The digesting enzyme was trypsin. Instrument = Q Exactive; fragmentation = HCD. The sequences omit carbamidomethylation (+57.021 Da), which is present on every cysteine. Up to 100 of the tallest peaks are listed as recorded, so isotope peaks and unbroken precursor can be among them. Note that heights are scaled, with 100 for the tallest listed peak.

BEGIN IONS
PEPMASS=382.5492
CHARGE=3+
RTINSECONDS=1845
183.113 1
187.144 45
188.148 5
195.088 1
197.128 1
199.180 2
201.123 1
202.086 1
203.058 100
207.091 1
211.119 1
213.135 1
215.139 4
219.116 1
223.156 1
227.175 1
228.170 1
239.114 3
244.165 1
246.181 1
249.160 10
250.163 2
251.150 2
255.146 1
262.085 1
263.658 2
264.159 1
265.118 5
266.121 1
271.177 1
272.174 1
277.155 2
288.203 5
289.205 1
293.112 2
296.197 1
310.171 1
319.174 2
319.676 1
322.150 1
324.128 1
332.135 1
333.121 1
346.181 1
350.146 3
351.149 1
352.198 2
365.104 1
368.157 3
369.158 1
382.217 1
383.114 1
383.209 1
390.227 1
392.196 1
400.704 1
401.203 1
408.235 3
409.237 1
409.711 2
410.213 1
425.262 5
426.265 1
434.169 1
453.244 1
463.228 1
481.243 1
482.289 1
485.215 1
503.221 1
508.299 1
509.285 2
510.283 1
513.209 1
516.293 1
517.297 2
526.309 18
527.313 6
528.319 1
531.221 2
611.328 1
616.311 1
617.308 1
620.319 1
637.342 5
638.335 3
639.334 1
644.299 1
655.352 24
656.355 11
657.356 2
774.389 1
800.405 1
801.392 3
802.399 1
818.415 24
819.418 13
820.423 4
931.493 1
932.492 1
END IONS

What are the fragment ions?
288.203 y2 +LR, 425.262 y3 +H, 213.135 y3^2, 526.309 y4 +T, 263.658 y4^2, 655.352 y5 +E, 818.415 y6 +Y, 409.711 y6^2, 931.493 y7 +I, 215.139 b2 +TI, 271.177 y2-NH3, 408.235 y3-NH3, 508.299 y4-H2O, 509.285 y4-NH3, 255.146 y4-NH3^2, 637.342 y5-H2O, 319.174 y5-H2O^2, 800.405 y6-H2O, 801.392 y6-NH3, 400.704 y6-H2O^2, 197.128 b2-H2O, 187.144 a2, 199.180 internal II-CO, 211.119 internal TH-CO, 223.156 internal HL-CO, 227.175 internal II, 239.114 internal TH, 249.160 internal IY-CO, 251.150 internal HL, 265.118 internal YE-CO, 277.155 internal IY, 293.112 internal YE, 350.146 internal ETH-H2O, 352.198 internal THL, 368.157 internal ETH, 481.243 internal ETHL, 531.221 internal YETH, 188.148 a2+i, 250.163 internal IY-CO+i, 264.159 y4^2+i, 266.121 internal YE-CO+i, 289.205 y2+i, 319.676 y5-H2O^2+i, 351.149 internal ETH-H2O+i, 369.158 internal ETH+i, 401.203 y6-H2O^2+i, 409.237 y3-NH3+i, 410.213 y6^2+i, 426.265 y3+i, 510.283 y4-NH3+i, 527.313 y4+i, 528.319 y4+2i, 656.355 y5+i, 657.356 y5+2i, 802.399 y6-NH3+i, 819.418 y6+i, 820.423 y6+2i, 932.492 y7+i

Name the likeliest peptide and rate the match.
- TIIYETHLR (99%)

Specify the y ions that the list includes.
y2, y3, y4, y5, y6 and y7.